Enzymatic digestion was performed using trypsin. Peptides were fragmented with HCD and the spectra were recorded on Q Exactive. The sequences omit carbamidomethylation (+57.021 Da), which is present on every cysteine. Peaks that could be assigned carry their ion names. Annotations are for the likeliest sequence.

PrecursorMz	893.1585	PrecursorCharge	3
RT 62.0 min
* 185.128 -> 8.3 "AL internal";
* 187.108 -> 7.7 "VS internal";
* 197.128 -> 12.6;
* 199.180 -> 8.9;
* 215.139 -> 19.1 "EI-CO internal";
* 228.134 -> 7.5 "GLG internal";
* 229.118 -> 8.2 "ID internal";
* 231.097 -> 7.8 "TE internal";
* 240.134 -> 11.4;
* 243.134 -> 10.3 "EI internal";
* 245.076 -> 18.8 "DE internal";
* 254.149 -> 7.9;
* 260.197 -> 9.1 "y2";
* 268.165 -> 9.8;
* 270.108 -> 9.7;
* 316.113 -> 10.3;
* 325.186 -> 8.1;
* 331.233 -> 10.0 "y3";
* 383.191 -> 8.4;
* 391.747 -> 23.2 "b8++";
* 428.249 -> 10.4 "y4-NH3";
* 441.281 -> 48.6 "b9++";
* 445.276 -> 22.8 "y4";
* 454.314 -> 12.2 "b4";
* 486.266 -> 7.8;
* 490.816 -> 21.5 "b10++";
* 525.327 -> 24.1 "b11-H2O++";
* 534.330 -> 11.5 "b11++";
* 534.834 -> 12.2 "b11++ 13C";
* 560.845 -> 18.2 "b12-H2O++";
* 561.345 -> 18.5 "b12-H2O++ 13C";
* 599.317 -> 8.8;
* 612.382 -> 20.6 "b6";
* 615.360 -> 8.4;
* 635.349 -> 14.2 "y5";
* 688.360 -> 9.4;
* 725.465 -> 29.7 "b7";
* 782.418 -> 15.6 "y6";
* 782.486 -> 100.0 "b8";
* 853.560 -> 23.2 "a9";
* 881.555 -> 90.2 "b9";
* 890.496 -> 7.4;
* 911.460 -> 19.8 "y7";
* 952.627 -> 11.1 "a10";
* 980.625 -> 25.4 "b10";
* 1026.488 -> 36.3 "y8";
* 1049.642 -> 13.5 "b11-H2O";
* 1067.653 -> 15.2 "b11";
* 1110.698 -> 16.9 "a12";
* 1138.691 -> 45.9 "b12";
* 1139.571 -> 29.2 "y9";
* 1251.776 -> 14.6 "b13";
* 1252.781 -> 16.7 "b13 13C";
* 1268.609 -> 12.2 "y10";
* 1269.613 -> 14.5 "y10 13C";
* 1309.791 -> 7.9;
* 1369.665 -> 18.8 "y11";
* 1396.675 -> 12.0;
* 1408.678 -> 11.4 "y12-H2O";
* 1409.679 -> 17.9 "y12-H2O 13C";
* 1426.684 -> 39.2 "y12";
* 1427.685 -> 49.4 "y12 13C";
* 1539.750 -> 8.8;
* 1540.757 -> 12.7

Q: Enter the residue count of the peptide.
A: Its length is 25 residues.

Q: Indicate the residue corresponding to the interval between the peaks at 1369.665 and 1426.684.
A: With a residue mass of 57.021, glycine (G) matches the gap of 57.019.

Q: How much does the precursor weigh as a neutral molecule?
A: (m/z − 1.00728) × 3 = 2676.454 Da.

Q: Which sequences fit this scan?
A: RVVVTGLGVVSALGTEIDEFW[Trp->Kynurenin]NAIK
Confidence in the match: 90%

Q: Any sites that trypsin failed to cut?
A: The peptide has 1, after R1.

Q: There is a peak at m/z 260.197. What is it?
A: Peak at m/z 260.197, assigned y2: the last 2 residues (IK), charge 1+.